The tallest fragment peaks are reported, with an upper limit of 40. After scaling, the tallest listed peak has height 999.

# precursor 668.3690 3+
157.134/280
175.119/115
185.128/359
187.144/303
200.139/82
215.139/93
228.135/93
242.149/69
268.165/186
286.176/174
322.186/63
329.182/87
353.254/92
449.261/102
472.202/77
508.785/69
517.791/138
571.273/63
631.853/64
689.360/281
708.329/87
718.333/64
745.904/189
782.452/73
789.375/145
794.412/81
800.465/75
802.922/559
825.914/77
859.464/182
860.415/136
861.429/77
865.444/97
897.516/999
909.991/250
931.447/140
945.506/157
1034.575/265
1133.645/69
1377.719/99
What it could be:
1. IATINIDEVHPGQEVVLR, 0.99
Molecular formula: C88H147N25O28; Matched intensity: 83%; Backbone bonds with an ion: 12 of 17; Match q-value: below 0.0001; Taxon: Paracoccus denitrificans; Measured neutral mass: 2002.085 Da
Peaks accounted for:
- 175.119: y1
- 800.465: y7
- 897.516: y8
- 449.261: y8++
- 1034.575: y9
- 517.791: y9++
- 1133.645: y10
- 631.853: y11++
- 1377.719: y12
- 689.360: y12++
- 745.904: y13++
- 802.922: y14++
- 859.464: y15++
- 909.991: y16++
- 945.506: y17++
- 185.128: b2
- 286.176: b3
- 782.452: y7-H2O
- 508.785: y9-H2O++
- 794.412: y14-NH3++
- 268.165: b3-H2O
- 157.134: a2
- 187.144: internal-TI-CO
- 200.139: internal-IN-CO
- 215.139: internal-TI
- 228.135: internal-IN
- 329.182: internal-TIN
- 472.202: internal-NIDE

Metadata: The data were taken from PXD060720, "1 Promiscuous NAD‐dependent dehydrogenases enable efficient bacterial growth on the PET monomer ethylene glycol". The biological source of the sample is Paracoccus denitrificans SD1. The sample: material: cells. The protease used was trypsin. The instrument in this experiment was Orbitrap Exploris 480; ions were fragmented by HCD.